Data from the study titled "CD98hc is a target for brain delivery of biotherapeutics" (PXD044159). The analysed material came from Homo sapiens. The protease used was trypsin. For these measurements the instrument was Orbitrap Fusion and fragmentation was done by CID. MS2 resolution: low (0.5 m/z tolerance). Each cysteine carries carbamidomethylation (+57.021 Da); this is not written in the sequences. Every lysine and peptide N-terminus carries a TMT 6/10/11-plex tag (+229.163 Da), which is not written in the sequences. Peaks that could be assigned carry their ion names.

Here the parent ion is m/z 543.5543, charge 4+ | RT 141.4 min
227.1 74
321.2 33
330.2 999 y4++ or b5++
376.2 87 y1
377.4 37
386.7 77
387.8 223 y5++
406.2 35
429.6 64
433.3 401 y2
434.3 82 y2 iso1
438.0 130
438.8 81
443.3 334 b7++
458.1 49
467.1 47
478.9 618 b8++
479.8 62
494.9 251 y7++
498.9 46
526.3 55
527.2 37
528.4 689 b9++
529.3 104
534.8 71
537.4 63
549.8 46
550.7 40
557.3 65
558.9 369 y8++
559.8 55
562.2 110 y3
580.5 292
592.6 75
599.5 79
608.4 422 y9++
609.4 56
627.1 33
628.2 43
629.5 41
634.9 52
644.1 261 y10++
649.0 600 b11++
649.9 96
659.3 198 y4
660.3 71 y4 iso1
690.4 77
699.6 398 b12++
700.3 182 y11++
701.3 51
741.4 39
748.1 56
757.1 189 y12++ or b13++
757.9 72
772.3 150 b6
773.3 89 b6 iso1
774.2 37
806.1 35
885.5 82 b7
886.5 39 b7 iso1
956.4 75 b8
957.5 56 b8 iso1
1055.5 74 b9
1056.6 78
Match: DAGEGLLAVQITDPEGK
P(correct): 99%
PTMs: only the fixed ones
Formula: C89[13C]8H161N21[15N]2O32
Calculated mass: 2170.1887 Da
Precursor error: -0.3 ppm
Bond coverage: 11 of 16
Protein match: Filamin-A (FLNA, P21333)
Residues: 1574-1590